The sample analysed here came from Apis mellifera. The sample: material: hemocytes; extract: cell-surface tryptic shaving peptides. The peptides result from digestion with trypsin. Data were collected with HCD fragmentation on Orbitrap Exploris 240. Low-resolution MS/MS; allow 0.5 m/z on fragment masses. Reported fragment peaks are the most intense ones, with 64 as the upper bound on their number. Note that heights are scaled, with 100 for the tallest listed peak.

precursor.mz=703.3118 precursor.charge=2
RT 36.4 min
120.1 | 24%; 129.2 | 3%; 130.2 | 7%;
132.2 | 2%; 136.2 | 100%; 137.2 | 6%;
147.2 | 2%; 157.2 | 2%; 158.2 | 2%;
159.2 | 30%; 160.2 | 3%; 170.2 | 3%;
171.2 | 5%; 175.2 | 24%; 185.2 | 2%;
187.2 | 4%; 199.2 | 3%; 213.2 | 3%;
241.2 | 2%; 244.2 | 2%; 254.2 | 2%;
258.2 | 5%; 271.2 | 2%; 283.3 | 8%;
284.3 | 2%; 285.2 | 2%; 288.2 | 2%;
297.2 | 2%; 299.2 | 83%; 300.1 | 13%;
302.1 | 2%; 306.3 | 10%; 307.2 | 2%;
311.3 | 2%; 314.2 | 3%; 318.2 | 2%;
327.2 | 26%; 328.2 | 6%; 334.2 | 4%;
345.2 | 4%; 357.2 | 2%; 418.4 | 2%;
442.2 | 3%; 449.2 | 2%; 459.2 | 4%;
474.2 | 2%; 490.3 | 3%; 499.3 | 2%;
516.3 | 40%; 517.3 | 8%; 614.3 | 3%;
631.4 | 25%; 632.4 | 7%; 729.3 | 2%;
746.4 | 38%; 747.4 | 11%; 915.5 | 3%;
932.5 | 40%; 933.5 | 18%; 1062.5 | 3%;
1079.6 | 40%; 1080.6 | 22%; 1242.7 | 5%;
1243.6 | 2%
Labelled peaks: y1 +R at 175.2, y2 +L at 288.2, y3 +G at 345.2, y4 +N at 459.2, y5 +G at 516.3, y6 +D at 631.4, y7 +D at 746.4, y8 +W at 932.5, y9 +F at 1079.6, y10 +Y at 1242.7, b2 +YY at 327.2, b3 +F at 474.2, y1-H2O at 157.2, y1-NH3 at 158.2, y2-NH3 at 271.2, y4-NH3 at 442.2, y5-NH3 at 499.3, y6-NH3 at 614.3, y7-NH3 at 729.3, y8-NH3 at 915.5, y9-NH3 at 1062.5, a2 at 299.2, imm. F at 120.1, imm. W at 159.2, y5 isotope at 517.3, y7 isotope at 747.4, y8 isotope at 933.5, y9 isotope at 1080.6, y10 isotope at 1243.6
First choice: YYFWDDGNGLR (very high)
Backbone bonds with an ion: 10 of 10
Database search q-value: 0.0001
Protein match: Signal peptidase complex subunit 3 (LOC727074, A0A7M7G8Y9)